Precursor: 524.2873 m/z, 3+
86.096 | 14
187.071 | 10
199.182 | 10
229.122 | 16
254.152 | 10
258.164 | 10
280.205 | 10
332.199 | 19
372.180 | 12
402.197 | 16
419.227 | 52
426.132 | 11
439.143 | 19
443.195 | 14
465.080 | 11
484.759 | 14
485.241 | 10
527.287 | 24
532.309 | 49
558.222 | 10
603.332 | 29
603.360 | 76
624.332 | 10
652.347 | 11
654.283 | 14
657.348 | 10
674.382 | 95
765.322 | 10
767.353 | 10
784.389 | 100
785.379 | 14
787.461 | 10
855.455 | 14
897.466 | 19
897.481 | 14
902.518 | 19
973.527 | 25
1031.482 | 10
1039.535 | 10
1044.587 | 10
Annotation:
332.199 y3 +GQK
419.227 y4 +S
532.309 y5 +I
674.382 y7 +AA
787.461 y8 +L
973.527 y10 +AD
1044.587 y11 +A
527.287 b5
784.389 b8 +AAD
897.466 b9 +L
1039.535 b11 +AA
402.197 y4-NH3
657.348 y7-NH3
767.353 b8-NH3
199.182 a2
187.071 int. AD
86.096 imm(L/I)
Best hit: LLDNAAADLAAISGQK - very likely
Elemental formula: C67H115N19O24 | Share of listed intensity explained: 57% | From protein: Large ribosomal subunit protein uL5 (rplE, P62401) | Protein positions: 49-64 | Organism: Escherichia coli | Precursor neutral mass: 1569.840 Da | Residues the ladder does not order: L1-A5, A7-D8, G14-K16

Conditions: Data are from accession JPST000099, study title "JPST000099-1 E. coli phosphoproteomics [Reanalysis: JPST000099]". The specimen is from Escherichia coli. Sample conditions: extract: phosphopeptide enrichment. Cleavage enzyme: trypsin. The instrument in this experiment was TripleTOF 5600.